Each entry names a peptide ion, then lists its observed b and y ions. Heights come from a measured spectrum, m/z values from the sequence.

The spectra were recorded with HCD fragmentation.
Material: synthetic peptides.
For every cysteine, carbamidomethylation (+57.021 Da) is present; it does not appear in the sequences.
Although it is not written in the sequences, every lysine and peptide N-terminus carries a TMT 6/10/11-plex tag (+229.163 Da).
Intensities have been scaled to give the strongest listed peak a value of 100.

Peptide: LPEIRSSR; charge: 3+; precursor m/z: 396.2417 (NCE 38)
-----
(175.119,11.0) y1
(253.146,2.0) y4++
(262.151,4.0) y2
(309.688,100.0) y5++
(343.254,60.0) b1
(349.183,21.0) y3
(419.771,3.0) b5++
(422.735,34.0) y7++
(440.307,3.0) b2
(506.803,2.0) b7++
(569.350,26.0) b3
(844.464,2.0) y7
-----

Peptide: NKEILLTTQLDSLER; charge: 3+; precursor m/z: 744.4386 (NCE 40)
-----
(175.119,46.0) y1
(304.162,5.0) y2
(344.213,14.0) b1
(351.239,10.0) b2++
(415.760,100.0) b3++
(417.246,4.0) y3
(472.302,76.0) b4++
(504.278,72.0) y4
(528.845,70.0) b5++
(585.387,30.0) b6++
(619.305,11.0) y5
(635.910,15.0) b7++
(686.434,4.0) b8++
(701.471,3.0) b2
(732.389,15.0) y6
(750.464,9.0) b9++
(807.006,3.0) b10++
(830.514,13.0) b3
(860.447,10.0) y7
(864.519,9.0) b11++
(943.598,10.0) b4
(961.495,18.0) y8
(1029.098,5.0) b14++
(1056.682,9.0) b5
(1062.543,28.0) y9
(1169.766,5.0) b6
(1175.627,21.0) y10
(1288.711,16.0) y11
(1401.795,6.0) y12
(1530.837,3.0) y13
-----

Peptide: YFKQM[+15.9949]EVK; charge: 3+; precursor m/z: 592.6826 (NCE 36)
-----
(376.276,100.0) y1
(393.234,81.6) b1
(449.284,61.9) b3++
(475.344,77.6) y2
(513.313,94.7) b4++
(540.302,32.9) b2
(604.387,59.2) y3
(618.873,21.1) y6++
(651.352,29.0) b6++
(692.407,32.9) y7++
(700.886,21.1) b7++
(751.422,11.8) y4
(879.481,9.2) y5
(897.560,9.2) b3
(1025.618,10.5) b4
-----

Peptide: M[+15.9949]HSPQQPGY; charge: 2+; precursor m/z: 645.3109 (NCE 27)
-----
(182.081,1.0) y1
(239.103,7.0) y2
(336.155,99.0) y3
(377.206,1.0) b1
(413.708,12.0) b5++
(477.737,55.0) b6++
(514.265,9.0) b2
(526.263,2.0) b7++
(554.774,10.0) b8++
(601.297,25.0) b3
(689.325,6.0) y6
(776.357,3.0) y7
(826.408,19.0) b5
(954.466,100.0) b6
-----

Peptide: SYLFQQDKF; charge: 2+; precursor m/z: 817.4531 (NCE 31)
-----
(317.202,24.0) b1
(480.266,38.0) b2
(523.344,100.0) y2
(593.350,51.0) b3
(638.371,19.0) y3
(734.914,40.0) b8++
(740.418,37.0) b4
(766.430,26.0) y4
(868.477,24.0) b5
(894.488,32.0) y5
(996.535,15.0) b6
(1041.557,47.0) y6
(1111.562,72.0) b7
(1154.641,21.0) y7
(1317.704,22.0) y8
-----

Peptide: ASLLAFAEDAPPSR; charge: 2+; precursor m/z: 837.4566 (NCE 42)
-----
(175.119,19.0) y1
(262.151,2.0) y2
(301.207,21.0) b1
(359.204,6.0) y3
(388.239,38.0) b2
(456.257,31.0) y4
(501.323,35.0) b3
(527.294,100.0) y5
(614.407,26.0) b4
(642.321,4.0) y6
(685.445,25.0) b5
(771.363,1.0) y7
(832.513,7.0) b6
(842.400,2.0) y8
(903.550,3.0) b7
(989.469,2.0) y9
(1032.593,2.0) b8
(1060.506,4.0) y10
(1147.620,7.0) b9
(1173.590,3.0) y11
(1218.657,1.0) b10
(1286.674,1.0) y12
(1373.706,2.0) y13
-----

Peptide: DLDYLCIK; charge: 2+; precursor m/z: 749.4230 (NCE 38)
-----
(345.197,92.0) b1
(376.276,78.0) y1
(458.281,18.0) b2
(489.360,23.0) y2
(573.308,100.0) b3
(649.390,29.0) y3
(736.371,29.0) b4
(762.474,14.0) y4
(849.456,19.0) b5
(925.538,19.0) y5
(1009.486,14.0) b6
(1040.565,6.0) y6
(1122.570,4.0) b7
(1153.649,5.0) y7
-----

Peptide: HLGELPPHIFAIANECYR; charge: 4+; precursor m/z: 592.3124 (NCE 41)
-----
(175.119,40.0) y1
(240.660,4.0) b2++
(269.171,21.0) b3++
(333.692,55.0) b4++
(338.182,19.0) y2
(367.229,85.0) b1
(370.880,23.0) b8+++
(390.234,100.0) b5++
(408.575,4.0) b9+++
(438.761,88.0) b6++
(480.313,13.0) b2
(487.287,6.0) b7++
(498.213,34.0) y3
(537.335,11.0) b3
(555.817,100.0) b8++
(612.359,33.0) b9++
(627.255,25.0) y4
(666.377,78.0) b4
(685.893,16.0) b10++
(721.411,16.0) b11++
(741.298,36.0) y5
(779.461,84.0) b5
(812.336,35.0) y6
(925.420,11.0) y7
(996.457,14.0) y8
(1143.525,20.0) y9
(1256.609,6.0) y10
-----

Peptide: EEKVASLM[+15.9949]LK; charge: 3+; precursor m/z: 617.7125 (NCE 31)
-----
(318.701,7.5) y3++
(359.213,17.9) b1
(375.243,1.5) y4++
(376.276,50.7) y1
(423.260,26.9) b3++
(472.794,55.2) b4++
(488.255,16.4) b2
(489.360,38.8) y2
(508.313,100.0) b5++
(551.829,73.1) b6++
(608.371,71.6) b7++
(636.395,25.4) y3
(681.889,35.8) b8++
(738.431,16.4) b9++
(746.962,16.4) y9++
(749.479,10.4) y4
(836.511,20.9) y5
(845.513,4.5) b3
(907.548,13.4) y6
(944.582,6.0) b4
(1006.617,4.5) y7
(1015.619,4.5) b5
(1102.651,4.5) b6
-----

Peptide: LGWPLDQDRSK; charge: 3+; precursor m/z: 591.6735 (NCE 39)
-----
(310.208,44.0) y3++
(343.254,27.0) b1
(367.722,3.0) y4++
(376.276,19.0) y1
(400.276,40.0) b2
(431.751,100.0) y5++
(463.308,32.0) y2
(489.264,4.0) y6++
(545.806,2.0) y7++
(586.355,75.0) b3
(594.333,39.0) y8++
(619.409,6.0) y3
(655.856,4.0) b9++
(683.408,1.0) b4
(687.372,9.0) y9++
(699.372,2.0) b10++
(715.883,26.0) y10++
(796.492,6.0) b5
(862.494,5.0) y5
(911.519,21.0) b6
(977.521,2.0) y6
(1090.605,1.0) y7
(1154.604,3.0) b8
(1187.658,11.0) y8
-----